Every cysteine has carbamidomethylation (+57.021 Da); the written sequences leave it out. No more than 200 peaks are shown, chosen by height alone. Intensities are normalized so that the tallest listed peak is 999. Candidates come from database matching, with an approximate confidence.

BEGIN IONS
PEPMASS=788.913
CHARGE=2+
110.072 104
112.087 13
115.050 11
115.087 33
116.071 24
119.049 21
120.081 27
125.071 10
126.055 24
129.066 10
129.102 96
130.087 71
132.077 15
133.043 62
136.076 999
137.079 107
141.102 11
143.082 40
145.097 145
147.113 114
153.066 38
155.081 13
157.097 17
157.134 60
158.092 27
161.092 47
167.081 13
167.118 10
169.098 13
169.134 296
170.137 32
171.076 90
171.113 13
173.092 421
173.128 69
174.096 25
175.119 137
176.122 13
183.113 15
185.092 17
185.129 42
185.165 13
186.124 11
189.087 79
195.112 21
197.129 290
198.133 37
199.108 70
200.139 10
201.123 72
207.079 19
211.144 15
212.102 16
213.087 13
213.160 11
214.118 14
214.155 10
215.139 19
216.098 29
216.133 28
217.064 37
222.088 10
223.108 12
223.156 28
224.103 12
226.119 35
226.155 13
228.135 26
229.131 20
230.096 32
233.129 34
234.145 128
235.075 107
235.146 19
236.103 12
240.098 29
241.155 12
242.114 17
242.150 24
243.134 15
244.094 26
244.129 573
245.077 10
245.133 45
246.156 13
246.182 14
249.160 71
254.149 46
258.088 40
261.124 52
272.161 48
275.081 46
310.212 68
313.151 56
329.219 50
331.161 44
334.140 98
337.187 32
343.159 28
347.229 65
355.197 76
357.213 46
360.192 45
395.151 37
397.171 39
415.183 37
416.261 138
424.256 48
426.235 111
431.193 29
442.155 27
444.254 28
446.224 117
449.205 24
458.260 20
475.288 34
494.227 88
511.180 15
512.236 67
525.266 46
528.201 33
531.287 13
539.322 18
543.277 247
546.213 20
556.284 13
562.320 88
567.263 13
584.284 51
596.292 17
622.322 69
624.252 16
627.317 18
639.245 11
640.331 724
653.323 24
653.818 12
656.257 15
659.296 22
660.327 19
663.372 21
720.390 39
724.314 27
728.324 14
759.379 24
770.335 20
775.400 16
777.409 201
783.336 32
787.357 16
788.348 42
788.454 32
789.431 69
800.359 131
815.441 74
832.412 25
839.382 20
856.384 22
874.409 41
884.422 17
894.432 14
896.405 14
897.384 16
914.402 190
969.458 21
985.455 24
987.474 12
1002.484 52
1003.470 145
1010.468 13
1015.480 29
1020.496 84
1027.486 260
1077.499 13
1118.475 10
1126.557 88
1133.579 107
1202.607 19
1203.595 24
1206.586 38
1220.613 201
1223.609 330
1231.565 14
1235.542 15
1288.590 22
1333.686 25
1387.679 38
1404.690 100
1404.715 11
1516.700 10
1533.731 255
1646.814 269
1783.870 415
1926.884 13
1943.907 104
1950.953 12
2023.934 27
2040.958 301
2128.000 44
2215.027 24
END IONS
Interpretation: TAALSLQDGGTSQISK, probability 99%
Explained intensity: 25% | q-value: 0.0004 | Stretches of unproven order: T1-A2, Q7-D8
Interpreted peaks:
129.102	y1-H2O
130.087	y1-NH3
145.097	a2
147.113	y1
155.081	b2-H2O
173.092	b2
174.096	b2 13C
216.098	int GGT
216.133	a3
226.119	b3-H2O
234.145	y2
235.146	y2 13C
244.129	b3
245.133	b3 13C
254.149	int ALS-H2O
272.161	int ALS
329.219	y3-H2O
347.229	y3
357.213	b4
426.235	b5-H2O
458.260	y4-NH3
475.288	y4
539.322	b6-H2O
562.320	y5
663.372	y6
720.390	y7
777.409	y8
1002.484	y10-H2O
1003.470	y10-NH3
1020.496	y10
1133.579	y11
1202.607	y12-H2O
1203.595	y12-NH3
1220.613	y12
1333.686	y13

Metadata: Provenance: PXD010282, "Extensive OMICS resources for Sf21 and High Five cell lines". Species in the dataset: Spodoptera frugiperda and Trichoplusia ni. The sample: strain: Sf21; material: cells; extract: tryptic peptides, high pH reversed-phase prefractionated; method: MaxQuant Andromeda peak list, HCD FTMS. For digestion, trypsin was used. Where isotope peaks gave a fragment's charge, it was converted to its singly charged m/z.